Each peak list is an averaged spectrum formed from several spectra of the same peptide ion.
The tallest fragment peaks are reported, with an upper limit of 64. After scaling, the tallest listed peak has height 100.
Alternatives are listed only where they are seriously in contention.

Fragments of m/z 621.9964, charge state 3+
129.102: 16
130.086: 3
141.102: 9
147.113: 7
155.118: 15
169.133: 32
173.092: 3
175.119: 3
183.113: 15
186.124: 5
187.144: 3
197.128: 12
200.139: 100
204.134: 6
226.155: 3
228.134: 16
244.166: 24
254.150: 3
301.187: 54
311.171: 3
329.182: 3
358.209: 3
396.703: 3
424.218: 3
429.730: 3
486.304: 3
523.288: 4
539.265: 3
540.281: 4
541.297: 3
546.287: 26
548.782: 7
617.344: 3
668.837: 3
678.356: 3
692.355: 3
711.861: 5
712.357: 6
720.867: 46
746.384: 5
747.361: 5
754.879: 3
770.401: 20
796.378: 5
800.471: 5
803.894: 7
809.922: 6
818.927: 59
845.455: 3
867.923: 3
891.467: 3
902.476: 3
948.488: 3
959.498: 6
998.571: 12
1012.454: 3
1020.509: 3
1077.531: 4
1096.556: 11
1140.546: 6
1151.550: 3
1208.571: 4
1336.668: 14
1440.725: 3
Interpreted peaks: a2 (200.139); y16++ (818.927); y14++ (720.867); internal PV-CO (169.133); y16+++ (546.287); y15++ (770.401); b2 (228.134); internal PV (197.128); y10 (1096.556); y10++ (548.782); y2 (204.134); y16-H2O++ (809.922); y9 (959.498); y14-NH3++ (712.357); y14-H2O++ (711.861); y7 (746.384); y2-H2O (186.124); internal KP (226.155); y8 (845.455); internal PVGSTV (541.297); internal PVG (254.150); y13++ (692.355); y5 (486.304); y6 (617.344); y4 (358.209); y14 (1440.725)
Top candidate: NIPVGSTVHNVEMKPGKG
Assignment confidence: 99%
Modified residues: none | Molecular formula: C80H134N24O25S | Calculated monoisotopic mass: 1862.9673 Da | Intensity explained: 60% | Protein match: Large ribosomal subunit protein uL2 (rplB, P60422) | Residues: 134-151 | Organism: Escherichia coli

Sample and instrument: The sample under study is from Escherichia coli. The spectra were recorded with HCD fragmentation.